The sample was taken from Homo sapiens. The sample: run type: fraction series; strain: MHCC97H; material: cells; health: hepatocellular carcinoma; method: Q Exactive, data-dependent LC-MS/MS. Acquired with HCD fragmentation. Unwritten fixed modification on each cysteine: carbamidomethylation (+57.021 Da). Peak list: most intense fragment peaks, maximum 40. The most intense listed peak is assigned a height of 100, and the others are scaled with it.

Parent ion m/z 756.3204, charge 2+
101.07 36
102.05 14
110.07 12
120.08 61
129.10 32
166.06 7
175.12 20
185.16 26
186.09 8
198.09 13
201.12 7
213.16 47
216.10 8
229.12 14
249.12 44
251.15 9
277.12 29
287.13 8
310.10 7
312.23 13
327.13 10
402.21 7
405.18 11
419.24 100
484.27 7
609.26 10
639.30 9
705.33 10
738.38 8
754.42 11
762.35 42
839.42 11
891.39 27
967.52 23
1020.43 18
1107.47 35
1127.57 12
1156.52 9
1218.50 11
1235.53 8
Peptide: FEQSEEGGNDPFR
Certainty: 99%
Precursor mass error: -4.1 ppm
Explained intensity: 65%
Bond coverage: 8 of 12
Organism: Homo sapiens
Neutral mass: 1510.626 Da
Explained peaks:
101.07 36 Q immonium
102.05 14 E immonium
110.07 12 n/a
120.08 61 F immonium
129.10 32 n/a
166.06 7 n/a
175.12 20 y1
185.16 26 n/a
186.09 8 n/a
198.09 13 QS-H2O internal
201.12 7 n/a
213.16 47 n/a
216.10 8 QS internal
229.12 14 n/a
249.12 44 a2
251.15 9 n/a
277.12 29 b2
287.13 8 n/a
310.10 7 n/a
312.23 13 n/a
327.13 10 NDP internal
402.21 7 y3-NH3
405.18 11 b3
419.24 100 y3
484.27 7 n/a
609.26 10 y11-H2O(2+)
639.30 9 n/a
705.33 10 y6
738.38 8 n/a
754.42 11 n/a
762.35 42 y7
839.42 11 n/a
891.39 27 y8
967.52 23 n/a
1020.43 18 y9
1107.47 35 y10
1127.57 12 n/a
1156.52 9 n/a
1218.50 11 y11-NH3
1235.53 8 y11